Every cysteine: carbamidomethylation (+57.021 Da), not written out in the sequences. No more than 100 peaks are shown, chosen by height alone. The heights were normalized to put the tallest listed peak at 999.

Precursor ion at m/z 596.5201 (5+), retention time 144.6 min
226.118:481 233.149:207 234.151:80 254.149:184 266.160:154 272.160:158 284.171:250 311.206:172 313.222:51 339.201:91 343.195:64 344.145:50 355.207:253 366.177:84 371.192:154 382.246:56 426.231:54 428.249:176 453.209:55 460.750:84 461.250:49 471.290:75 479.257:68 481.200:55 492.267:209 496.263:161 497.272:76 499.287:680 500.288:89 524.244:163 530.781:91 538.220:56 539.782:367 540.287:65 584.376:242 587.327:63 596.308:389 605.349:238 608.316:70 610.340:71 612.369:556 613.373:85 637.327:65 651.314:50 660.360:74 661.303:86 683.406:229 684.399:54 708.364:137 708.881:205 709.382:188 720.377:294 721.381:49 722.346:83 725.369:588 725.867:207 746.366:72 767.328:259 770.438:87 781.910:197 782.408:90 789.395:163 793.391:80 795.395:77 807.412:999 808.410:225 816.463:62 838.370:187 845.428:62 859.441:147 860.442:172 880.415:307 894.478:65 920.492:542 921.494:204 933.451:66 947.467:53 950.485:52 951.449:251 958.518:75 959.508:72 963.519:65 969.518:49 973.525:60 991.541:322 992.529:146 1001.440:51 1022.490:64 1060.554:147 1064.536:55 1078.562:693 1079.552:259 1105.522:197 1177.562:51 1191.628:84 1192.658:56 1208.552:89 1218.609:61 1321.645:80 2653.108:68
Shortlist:
- KIADALASAAGHLDDLPGALSALSDLHAHK [99%]
Mods: none; Formula: C130H212N38O42; Mass error: +0.7 ppm; Matched intensity: 66%; Cleavages seen: 19 of 29; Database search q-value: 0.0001; Observed mass: 2977.564 Da
Labelled peaks: 807.412 = y7+, 1078.562 = y10+, 499.287 = b5+, 725.369 = b15++, 612.369 = b6+, 920.492 = y8+, 226.118 = int(PGA), 539.782 = y10++, 720.377 = y6+, 355.207 = y3+, 284.171 = y2+, 584.376 = a6+, 605.349 = y5+, 683.406 = b7+, 808.410 = y7+ isotope, 492.267 = y4+, 725.867 = b15++ isotope, 708.881 = y14++, 921.494 = y8+ isotope, 781.910 = b16++, 709.382 = y14++ isotope, 254.149 = int(LAS-H2O), 428.249 = b4+, 789.395 = y7-H2O+, 496.263 = y9++, 272.160 = int(LAS), 266.160 = y2-H2O+, 371.192 = int(IADA), 1060.554 = y10-H2O+, 339.201 = int(LPGA), 530.781 = y10-H2O++, 782.408 = b16++ isotope, 500.288 = b5+ isotope, 770.438 = b8+, 613.373 = b6+ isotope, 460.750 = y8++, 366.177 = int(HLD), 497.272 = int(PGALSA), 471.290 = a5+, 660.360 = y13++, 610.340 = b13++, 540.287 = y10++ isotope, 343.195 = int(ALAS), 587.327 = y11-H2O++, 973.525 = y9-H2O+, 481.200 = int(HLDD), 453.209 = int(SDLH), 426.231 = int(PGALS), 313.222 = b3+, 344.145 = int(LDD), 721.381 = y6+ isotope, 461.250 = y8++ isotope

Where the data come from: The digest was prepared with trypsin. Instrument used: Q Exactive Plus.